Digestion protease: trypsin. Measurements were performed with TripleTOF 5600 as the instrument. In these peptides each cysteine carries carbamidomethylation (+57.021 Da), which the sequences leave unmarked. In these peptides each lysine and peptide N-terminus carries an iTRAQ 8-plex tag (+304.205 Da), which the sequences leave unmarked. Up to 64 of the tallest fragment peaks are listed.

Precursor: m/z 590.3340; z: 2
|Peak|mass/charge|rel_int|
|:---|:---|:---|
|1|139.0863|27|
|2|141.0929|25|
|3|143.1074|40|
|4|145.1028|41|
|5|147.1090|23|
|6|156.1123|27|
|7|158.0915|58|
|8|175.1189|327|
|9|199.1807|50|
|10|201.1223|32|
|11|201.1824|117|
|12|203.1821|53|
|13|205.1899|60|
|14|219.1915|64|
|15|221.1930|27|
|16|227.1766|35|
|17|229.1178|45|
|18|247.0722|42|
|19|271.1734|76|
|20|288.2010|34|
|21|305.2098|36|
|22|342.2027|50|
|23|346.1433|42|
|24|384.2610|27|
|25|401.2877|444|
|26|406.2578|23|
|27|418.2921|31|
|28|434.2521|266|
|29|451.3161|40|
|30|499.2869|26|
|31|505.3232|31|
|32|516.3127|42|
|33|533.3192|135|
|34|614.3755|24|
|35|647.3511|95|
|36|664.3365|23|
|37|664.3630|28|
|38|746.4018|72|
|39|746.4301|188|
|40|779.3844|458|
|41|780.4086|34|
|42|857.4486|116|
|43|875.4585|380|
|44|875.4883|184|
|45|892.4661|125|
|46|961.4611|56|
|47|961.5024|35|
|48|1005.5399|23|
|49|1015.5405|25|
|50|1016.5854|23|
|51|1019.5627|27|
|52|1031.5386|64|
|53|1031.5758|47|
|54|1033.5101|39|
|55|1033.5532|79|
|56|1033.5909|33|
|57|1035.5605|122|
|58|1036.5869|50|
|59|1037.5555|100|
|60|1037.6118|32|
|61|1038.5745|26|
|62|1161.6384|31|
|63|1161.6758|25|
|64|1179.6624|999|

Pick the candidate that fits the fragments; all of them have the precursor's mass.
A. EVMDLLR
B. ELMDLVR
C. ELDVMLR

Option A.

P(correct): 0.99
Fragment assignments: {"y(1)-17": 158.09, "y(1)": 175.12, "internal DL-28": 201.12, "internal DL": 229.12, "internal MD": 247.07, "y(2)-17": 271.17, "y(2)": 288.20, "cleaved tag": 305.21, "internal DLL": 342.20, "internal VMD": 346.14, "y(3)-17": 384.26, "y(3)": 401.29, "a(1)": 406.26, "b(1)": 434.25, "y(4)-17": 499.29, "a(2)": 505.32, "y(4)": 516.31, "b(2)": 533.32, "y(5)": 647.35, "b(3)": 664.36, "y(6)": 746.43, "b(4)": 779.38, "b(5)": 892.47, "b(6)": 1005.54, "parent": 1179.66}